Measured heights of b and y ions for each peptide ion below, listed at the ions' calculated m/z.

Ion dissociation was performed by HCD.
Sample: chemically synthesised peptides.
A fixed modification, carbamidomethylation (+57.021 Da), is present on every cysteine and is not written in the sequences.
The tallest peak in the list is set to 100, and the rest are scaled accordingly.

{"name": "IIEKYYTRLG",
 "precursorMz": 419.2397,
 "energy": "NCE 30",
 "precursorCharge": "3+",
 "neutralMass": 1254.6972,
 "mzs": [1029.536, 900.494, 772.399, 609.336, 571.814, 534.298, 515.272, 450.751, 446.272, 345.224, 227.175, 189.123],
 "intensities": [6, 23, 100, 62, 26, 8, 19, 39, 31, 6, 5, 2],
 "label": ["y8", "y7", "y6", "y5", "y9++", "b8++", "y8++", "y7++", "y4", "y3", "b2", "y2"]}

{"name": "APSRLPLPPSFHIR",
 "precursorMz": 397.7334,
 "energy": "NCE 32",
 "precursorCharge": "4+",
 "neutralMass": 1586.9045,
 "mzs": [853.468, 756.415, 735.451, 659.362, 572.330, 525.314, 427.238, 425.262, 412.230, 378.711, 368.229, 330.185, 311.687, 288.203, 286.669, 285.161, 263.161, 213.135, 175.119, 169.097],
 "intensities": [18, 100, 5, 41, 15, 19, 79, 15, 7, 57, 1, 6, 13, 9, 3, 10, 5, 6, 13, 5],
 "label": ["y7", "y6", "b7", "y5", "y4", "b5", "y7++", "y3", "b4", "y6++", "b7++", "y5++", "b6++", "y2", "y4++", "y7+++", "b5++", "y3++", "y1", "b2"]}

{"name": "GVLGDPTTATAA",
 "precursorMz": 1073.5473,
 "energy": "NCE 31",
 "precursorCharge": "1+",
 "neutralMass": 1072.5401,
 "mzs": [984.500, 917.457, 913.463, 812.415, 741.378, 640.330, 632.325, 539.282, 442.230, 434.225, 327.203, 270.181, 262.140, 157.097],
 "intensities": [10, 5, 19, 46, 31, 34, 100, 9, 29, 6, 9, 18, 5, 7],
 "label": ["b11", "y10", "b10", "b9", "b8", "b7", "y7", "b6", "b5", "y5", "b4", "b3", "y3", "b2"]}

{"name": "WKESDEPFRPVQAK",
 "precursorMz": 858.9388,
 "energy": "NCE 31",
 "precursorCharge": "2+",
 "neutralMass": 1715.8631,
 "mzs": [1530.791, 1499.728, 1402.696, 1371.669, 1273.654, 1186.621, 1175.548, 1071.595, 942.552, 845.499, 785.886, 775.326, 765.899, 750.367, 701.852, 698.431, 646.283, 637.330, 542.330, 531.256, 444.224, 346.208, 315.182, 218.150, 147.113],
 "intensities": [6, 8, 100, 14, 62, 19, 17, 60, 97, 6, 21, 22, 52, 22, 32, 7, 32, 10, 20, 6, 38, 8, 36, 14, 9],
 "label": ["y13", "b12", "y12", "b11", "y11", "y10", "b9", "y9", "y8", "y7", "b13++", "b6", "y13++", "b12++", "y12++", "y6", "b5", "y11++", "y5", "b4", "b3", "y3", "b2", "y2", "y1"]}

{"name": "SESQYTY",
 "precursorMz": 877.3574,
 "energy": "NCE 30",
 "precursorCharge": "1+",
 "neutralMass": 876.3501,
 "mzs": [696.284, 595.236, 446.192, 432.173, 304.114, 283.129, 217.082, 182.081],
 "intensities": [5, 30, 9, 30, 20, 14, 100, 6],
 "label": ["b6", "b5", "y3", "b4", "b3", "y2", "b2", "y1"]}

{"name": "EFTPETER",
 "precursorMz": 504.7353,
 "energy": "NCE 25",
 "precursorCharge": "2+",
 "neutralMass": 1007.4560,
 "mzs": [732.352, 631.305, 534.252, 405.209, 378.166, 366.680, 316.156, 304.162, 277.118, 175.119],
 "intensities": [28, 100, 7, 10, 7, 26, 95, 3, 15, 3],
 "label": ["y6", "y5", "y4", "y3", "b3", "y6++", "y5++", "y2", "b2", "y1"]}